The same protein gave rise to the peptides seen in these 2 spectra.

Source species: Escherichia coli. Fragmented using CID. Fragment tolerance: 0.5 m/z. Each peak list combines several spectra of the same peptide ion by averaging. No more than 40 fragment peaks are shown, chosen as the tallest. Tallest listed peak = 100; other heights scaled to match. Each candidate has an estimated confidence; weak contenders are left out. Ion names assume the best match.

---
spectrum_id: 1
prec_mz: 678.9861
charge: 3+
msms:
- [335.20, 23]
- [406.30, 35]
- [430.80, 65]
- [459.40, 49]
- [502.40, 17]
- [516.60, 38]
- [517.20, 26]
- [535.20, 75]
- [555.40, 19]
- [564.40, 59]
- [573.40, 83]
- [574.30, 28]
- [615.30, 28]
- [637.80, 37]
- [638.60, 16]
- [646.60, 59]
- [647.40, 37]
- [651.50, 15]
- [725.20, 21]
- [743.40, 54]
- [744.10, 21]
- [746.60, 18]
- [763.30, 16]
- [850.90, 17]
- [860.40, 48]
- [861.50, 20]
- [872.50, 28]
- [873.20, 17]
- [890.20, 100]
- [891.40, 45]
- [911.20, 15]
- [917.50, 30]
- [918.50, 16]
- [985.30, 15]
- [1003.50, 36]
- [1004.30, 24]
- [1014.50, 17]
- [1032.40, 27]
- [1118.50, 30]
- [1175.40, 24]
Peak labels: 335.20 = y2 | 406.30 = y3 | 535.20 = y4 | 763.30 = y6 | 860.40 = y7 | 430.80 = y7++ | 917.50 = y8 | 459.40 = y8++ | 1032.40 = y9 | 516.60 = y9++ | 573.40 = y10++ | 646.60 = y11++ | 746.60 = y13++ | 911.20 = y16++ | 743.40 = b7 | 890.20 = b8 | 1003.50 = b9 | 502.40 = b9++ | 1118.50 = b10 | 1175.40 = b11 | 850.90 = b16++ | 725.20 = b7-H2O | 872.50 = b8-H2O | 861.50 = y7 isotope | 918.50 = y8 isotope
Candidate: LTAEEQAFLDGPVEEAC[Carbamidomethyl]R
Confidence: 0.99

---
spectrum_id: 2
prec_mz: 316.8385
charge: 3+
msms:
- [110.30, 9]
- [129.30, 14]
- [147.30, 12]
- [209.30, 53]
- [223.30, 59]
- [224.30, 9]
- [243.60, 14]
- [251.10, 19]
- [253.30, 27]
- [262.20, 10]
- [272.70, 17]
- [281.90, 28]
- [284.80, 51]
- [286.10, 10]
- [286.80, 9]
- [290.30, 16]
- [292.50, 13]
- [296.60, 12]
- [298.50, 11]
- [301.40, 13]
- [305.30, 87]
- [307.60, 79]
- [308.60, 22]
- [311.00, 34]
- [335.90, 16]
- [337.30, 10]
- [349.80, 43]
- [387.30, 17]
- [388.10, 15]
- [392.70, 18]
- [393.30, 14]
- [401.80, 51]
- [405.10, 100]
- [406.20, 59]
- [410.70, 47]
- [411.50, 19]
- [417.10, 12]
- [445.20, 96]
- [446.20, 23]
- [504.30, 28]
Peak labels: 405.10 = y4 | 504.30 = y5 | 349.80 = y7++ | 251.10 = b2 | 445.20 = b4 | 223.30 = b4++ | 272.70 = b5++ | 301.40 = b6++ | 401.80 = b8++ | 311.00 = precursor-H2O+++ | 446.20 = b4 isotope
Candidate: HIGHVGSNK
Confidence: 0.99

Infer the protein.
Acyl-coenzyme A dehydrogenase (fadE, Q47146).

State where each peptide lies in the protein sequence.
LTAEEQAFLDGPVEEACR (120-137), HIGHVGSNK (542-550).

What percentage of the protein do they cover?
Coverage by residue: 27 of 814 (3%).